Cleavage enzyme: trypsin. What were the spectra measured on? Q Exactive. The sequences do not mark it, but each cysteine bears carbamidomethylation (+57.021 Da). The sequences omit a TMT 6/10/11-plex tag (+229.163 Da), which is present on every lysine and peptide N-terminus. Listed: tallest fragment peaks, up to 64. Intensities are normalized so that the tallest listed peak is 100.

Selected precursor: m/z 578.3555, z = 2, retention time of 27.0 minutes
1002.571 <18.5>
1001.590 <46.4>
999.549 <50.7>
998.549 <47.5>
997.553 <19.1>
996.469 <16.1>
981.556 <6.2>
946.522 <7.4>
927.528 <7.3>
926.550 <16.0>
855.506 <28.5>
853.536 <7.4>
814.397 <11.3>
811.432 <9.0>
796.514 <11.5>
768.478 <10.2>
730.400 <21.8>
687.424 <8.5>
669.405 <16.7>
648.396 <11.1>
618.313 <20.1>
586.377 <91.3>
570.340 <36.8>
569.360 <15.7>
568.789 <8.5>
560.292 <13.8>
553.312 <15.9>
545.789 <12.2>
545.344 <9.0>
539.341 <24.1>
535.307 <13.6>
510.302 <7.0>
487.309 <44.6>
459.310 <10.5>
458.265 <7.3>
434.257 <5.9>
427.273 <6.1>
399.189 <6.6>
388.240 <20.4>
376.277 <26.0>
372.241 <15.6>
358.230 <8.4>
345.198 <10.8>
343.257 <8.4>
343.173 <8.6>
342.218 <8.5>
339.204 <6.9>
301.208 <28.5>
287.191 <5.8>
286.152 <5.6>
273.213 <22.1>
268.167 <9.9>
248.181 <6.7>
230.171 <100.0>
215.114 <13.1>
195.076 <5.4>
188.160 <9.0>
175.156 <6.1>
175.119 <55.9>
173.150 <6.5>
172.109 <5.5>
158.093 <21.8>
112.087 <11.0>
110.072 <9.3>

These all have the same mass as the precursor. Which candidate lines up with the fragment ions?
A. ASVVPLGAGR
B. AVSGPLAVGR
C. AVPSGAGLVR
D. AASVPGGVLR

It's A: ASVVPLGAGR. b and y ion matches: 11 for A, 5 for B, 3 for C and 4 for D.

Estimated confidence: near certain
Peak annotations: 175.119 is y1; 570.340 is y6; 669.405 is y7; 768.478 is y8; 855.506 is y9; 301.208 is b1; 388.240 is b2; 487.309 is b3; 586.377 is b4; 796.514 is b6; 853.536 is b7; 158.093 is y1-NH3; 215.114 is y2-NH3; 286.152 is y3-NH3; 343.173 is y4-NH3; 553.312 is y6-NH3; 273.213 is a1; 459.310 is a3; 268.167 is internal PLG; 339.204 is internal PLGA; 112.087 is imm R-NH3; 230.171 is cleaved tag